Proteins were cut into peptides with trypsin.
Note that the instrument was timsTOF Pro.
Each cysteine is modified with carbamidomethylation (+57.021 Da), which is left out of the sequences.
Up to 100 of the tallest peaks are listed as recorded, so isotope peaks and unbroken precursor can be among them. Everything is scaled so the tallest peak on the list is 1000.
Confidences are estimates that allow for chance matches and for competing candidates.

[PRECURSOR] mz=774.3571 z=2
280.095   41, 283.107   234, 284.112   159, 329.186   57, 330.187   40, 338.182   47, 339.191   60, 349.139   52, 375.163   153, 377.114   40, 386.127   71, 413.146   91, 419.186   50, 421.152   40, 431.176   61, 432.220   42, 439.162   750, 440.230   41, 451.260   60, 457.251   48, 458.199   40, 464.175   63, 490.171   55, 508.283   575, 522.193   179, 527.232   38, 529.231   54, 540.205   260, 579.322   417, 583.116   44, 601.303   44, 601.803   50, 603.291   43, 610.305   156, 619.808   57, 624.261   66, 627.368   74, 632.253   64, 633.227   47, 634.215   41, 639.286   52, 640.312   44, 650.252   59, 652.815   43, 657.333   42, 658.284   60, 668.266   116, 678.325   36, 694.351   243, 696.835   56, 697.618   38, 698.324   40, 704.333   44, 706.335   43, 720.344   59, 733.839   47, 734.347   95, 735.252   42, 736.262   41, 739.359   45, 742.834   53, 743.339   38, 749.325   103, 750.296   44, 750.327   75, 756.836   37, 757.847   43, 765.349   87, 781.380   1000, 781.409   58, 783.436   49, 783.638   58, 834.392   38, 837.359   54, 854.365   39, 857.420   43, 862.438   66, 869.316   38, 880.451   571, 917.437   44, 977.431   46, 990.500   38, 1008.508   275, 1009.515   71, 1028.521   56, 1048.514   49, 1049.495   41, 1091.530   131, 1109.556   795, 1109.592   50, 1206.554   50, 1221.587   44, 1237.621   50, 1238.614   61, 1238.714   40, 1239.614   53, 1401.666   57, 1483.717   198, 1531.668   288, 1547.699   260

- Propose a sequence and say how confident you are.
  #1 M(ox)YQTQVSDAGLYR (99%)

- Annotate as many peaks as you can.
  283.107 is a2; 338.182 is y2; 375.163 is b3-CH4SO; 421.152 is b3-H2O; 432.220 is y8-NH3^2; 439.162 is b3; 451.260 is y3; 508.283 is y4; 522.193 is b4-H2O; 540.205 is b4; 579.322 is y5; 610.305 is y11-H2O^2; 650.252 is b5-H2O; 668.266 is b5; 694.351 is y6; 749.325 is b6-H2O; 750.296 is b6-NH3; 750.327 is b6-H2O isotope; 765.349 is parent-H2O^2; 781.380 is y7; 854.365 is b7; 862.438 is y8-H2O; 880.451 is y8; 990.500 is y9-H2O; 1008.508 is y9; 1009.515 is y9 isotope; 1091.530 is y10-H2O; 1109.556 is y10; 1237.621 is y11; 1238.614 is y11 isotope; 1239.614 is y11 2nd isotope; 1547.699 is parent

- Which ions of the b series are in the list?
  b3, b4, b5 and b7.

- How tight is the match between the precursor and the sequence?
  The calculated m/z comes out at 774.3616, for an error of -5.8 ppm.